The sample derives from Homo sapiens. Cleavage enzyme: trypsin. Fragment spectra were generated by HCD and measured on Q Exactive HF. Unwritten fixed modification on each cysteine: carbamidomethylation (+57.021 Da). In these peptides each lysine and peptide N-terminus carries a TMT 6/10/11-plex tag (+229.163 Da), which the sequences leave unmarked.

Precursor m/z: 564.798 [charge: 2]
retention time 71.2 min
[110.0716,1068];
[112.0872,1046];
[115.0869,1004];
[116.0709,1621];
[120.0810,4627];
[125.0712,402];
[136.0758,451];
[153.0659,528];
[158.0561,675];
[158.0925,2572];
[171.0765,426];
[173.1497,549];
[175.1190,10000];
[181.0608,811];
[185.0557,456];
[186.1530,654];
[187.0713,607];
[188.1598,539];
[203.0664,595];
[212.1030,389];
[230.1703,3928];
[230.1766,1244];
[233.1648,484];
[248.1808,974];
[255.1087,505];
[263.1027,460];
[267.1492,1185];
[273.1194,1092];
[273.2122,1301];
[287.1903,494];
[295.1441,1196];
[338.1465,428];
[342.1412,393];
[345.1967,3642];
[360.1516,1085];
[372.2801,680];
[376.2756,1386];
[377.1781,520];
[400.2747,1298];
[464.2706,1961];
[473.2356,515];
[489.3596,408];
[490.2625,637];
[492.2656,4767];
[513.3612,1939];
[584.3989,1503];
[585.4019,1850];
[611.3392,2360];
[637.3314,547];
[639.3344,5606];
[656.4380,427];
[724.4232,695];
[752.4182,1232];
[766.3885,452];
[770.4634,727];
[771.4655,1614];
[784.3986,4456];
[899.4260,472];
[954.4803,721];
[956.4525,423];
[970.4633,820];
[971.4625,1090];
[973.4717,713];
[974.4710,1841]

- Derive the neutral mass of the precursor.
  Using (m/z − 1.00728) × 2, the mass is 1127.581 Da.

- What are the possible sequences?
  DFFLSDR
Conf.: secure
Alternative assignments: n/a

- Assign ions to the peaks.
  112.0872 imm. R-17
120.0810 imm. F
158.0925 y1-17
175.1190 y1
185.0557 int SD-18
203.0664 int SD
230.1703 tag ion
267.1492 int FF-28
273.1194 y2-17
295.1441 int FF
345.1967 b1
360.1516 y3-17
377.1781 y3
464.2706 a2
473.2356 y4-17
490.2625 y4
492.2656 b2
611.3392 a3
637.3314 y5
639.3344 b3
724.4232 a4
752.4182 b4
766.3885 y6-18
784.3986 y6
954.4803 b6

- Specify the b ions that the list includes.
  b1, b2, b3, b4 and b6.

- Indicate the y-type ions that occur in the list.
  y1, y3, y4, y5 and y6.